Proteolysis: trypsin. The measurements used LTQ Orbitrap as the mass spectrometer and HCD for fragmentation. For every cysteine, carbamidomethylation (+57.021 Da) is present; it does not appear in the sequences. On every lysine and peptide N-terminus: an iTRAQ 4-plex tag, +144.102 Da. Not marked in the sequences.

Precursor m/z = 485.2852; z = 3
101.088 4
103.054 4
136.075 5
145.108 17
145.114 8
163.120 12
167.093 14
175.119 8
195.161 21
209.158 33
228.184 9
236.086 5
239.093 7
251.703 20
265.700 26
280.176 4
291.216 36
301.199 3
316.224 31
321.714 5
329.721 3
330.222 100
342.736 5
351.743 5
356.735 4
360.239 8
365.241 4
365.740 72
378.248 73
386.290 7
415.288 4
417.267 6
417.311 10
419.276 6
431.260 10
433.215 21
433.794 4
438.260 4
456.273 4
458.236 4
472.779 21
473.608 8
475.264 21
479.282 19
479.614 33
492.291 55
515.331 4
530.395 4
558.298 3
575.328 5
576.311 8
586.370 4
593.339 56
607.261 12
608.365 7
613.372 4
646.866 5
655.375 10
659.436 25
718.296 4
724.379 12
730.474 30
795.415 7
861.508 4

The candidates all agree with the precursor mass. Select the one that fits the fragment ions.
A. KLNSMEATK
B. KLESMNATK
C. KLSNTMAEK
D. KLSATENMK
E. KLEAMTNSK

Choice E, KLEAMTNSK. Match counts for b and y ions: 5 for A, 8 for B, 5 for C, 5 for D and 16 for E.

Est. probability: 99%
Assigned peaks: y1 = 291.22, y2 = 378.25, y3 = 492.29, y4 = 593.34, y5 = 724.38, y6 = 795.42, b1 = 417.31, b1^2 = 209.16, b2 = 530.40, b2^2 = 265.70, b3 = 659.44, b3^2 = 330.22, b4 = 730.47, b4^2 = 365.74, b5 = 861.51, b5^2 = 431.26, y2-H2O = 360.24, y3-NH3 = 475.26, y4-H2O = 575.33, y4-NH3 = 576.31, b4-H2O^2 = 356.74, b6-H2O^2 = 472.78, parent-H2O^3 = 479.28, parent-NH3^3 = 479.61